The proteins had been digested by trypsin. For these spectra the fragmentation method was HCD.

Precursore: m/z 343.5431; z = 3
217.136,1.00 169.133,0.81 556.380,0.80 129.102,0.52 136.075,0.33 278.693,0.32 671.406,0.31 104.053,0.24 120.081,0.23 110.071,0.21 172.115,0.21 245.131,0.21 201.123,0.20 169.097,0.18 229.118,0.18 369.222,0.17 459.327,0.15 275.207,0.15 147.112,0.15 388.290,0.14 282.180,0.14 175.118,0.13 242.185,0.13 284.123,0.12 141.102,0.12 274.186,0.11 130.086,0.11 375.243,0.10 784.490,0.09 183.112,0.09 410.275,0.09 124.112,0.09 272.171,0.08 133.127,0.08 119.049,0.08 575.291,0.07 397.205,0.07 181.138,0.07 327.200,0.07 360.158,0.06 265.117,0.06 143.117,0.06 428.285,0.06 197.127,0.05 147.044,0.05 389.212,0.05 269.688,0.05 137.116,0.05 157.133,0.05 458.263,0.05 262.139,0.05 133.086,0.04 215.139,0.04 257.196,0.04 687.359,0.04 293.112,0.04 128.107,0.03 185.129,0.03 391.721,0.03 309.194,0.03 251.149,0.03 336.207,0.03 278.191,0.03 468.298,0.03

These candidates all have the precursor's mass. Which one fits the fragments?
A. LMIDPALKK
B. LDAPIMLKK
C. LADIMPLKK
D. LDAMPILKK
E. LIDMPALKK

A. The b and y ions that match come to 10 for A, 6 for B, 5 for C, 5 for D and 7 for E.

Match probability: 99%
Fragment annotation: 147.11 [y1], 275.21 [y2], 388.29 [y3], 459.33 [y4], 556.38 [y5], 278.69 [y5++], 671.41 [y6], 336.21 [y6++], 784.49 [y7], 245.13 [b2], 129.10 [y1-H2O], 130.09 [y1-NH3], 257.20 [y2-H2O], 327.20 [y6-H2O++], 217.14 [a2], 141.10 [int PA-CO], 157.13 [int AL-CO], 169.10 [int PA], 185.13 [int AL], 201.12 [int ID-CO], 229.12 [int ID], 242.19 [int LK], 282.18 [int PAL], 284.12 [int DPA], 360.16 [int MID], 397.21 [int IDPA], 410.28 [int PALK], 104.05 [M immonium]